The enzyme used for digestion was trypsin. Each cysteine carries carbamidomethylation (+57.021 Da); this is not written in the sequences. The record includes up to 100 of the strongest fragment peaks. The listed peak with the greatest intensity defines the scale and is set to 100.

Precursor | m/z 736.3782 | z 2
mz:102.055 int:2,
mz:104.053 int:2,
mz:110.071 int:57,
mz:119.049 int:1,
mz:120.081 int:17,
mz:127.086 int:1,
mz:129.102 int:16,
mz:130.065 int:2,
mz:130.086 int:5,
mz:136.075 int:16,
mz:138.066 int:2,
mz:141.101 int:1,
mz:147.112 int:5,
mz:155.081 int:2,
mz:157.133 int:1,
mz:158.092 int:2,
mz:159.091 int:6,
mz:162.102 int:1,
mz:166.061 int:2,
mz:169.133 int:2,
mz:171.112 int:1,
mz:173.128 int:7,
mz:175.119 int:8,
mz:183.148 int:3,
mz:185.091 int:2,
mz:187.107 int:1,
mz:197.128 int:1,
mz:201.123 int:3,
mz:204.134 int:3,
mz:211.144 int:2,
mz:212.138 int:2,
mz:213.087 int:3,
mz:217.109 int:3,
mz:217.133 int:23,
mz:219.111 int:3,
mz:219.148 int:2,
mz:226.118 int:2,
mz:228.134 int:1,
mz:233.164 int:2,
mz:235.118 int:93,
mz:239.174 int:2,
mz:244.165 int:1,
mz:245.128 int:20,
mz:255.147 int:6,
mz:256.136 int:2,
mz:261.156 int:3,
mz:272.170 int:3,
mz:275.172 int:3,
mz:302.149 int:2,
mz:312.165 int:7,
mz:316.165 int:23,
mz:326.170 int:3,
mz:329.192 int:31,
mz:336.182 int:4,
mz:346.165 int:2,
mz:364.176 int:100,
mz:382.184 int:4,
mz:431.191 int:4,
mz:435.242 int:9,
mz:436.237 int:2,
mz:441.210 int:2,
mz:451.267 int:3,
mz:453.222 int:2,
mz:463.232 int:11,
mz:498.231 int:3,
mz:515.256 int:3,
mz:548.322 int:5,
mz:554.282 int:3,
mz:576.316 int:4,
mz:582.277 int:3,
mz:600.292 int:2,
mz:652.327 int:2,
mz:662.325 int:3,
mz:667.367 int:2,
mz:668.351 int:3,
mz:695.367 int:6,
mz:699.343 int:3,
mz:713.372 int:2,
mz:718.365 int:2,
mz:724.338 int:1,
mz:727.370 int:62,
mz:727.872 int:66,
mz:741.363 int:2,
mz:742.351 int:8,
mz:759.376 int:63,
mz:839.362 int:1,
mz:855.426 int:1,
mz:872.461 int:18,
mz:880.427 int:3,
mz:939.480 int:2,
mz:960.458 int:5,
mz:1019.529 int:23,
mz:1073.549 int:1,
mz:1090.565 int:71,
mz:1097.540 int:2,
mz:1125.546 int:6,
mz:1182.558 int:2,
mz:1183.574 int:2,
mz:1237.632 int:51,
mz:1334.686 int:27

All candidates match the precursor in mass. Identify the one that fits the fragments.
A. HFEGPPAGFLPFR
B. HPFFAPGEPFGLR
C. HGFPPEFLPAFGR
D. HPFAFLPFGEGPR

D.

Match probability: 99%
Assigned peaks: Imm-E (102.055), Imm-H (110.071), Imm-F (120.081), internal-GP-CO (127.086), internal-GP (155.081), y1-NH3 (158.092), y1 (175.119), internal-LP-CO (183.148), internal-LP (211.144), b2-H2O (217.109), internal-PF-CO (217.133), internal-FA (219.111), b2 (235.118), internal-PF (245.128), y2-NH3 (255.147), y2 (272.170), internal-PFG (302.149), y3-NH3 (312.165), internal-PFA (316.165), y3 (329.192), b3-H2O (364.176), b3 (382.184), internal-PFGE (431.191), y4-NH3 (441.210), b4 (453.222), internal-PFAF (463.232), y5-NH3 (498.231), y5 (515.256), internal-PFAFL (576.316), b5-H2O (582.277), b5 (600.292), y6 (662.325), b6-H2O (695.367), b6 (713.372), precursor-H2O^2+ (727.370), precursor-H2O^2+ 13C (727.872), y7-H2O (741.363), y7-NH3 (742.351), y7 (759.376), y8-NH3 (855.426), y8 (872.461), b8-H2O (939.480), y9 (1019.529), y10-NH3 (1073.549), y10 (1090.565), b10-H2O (1125.546), y11 (1237.632), y12 (1334.686)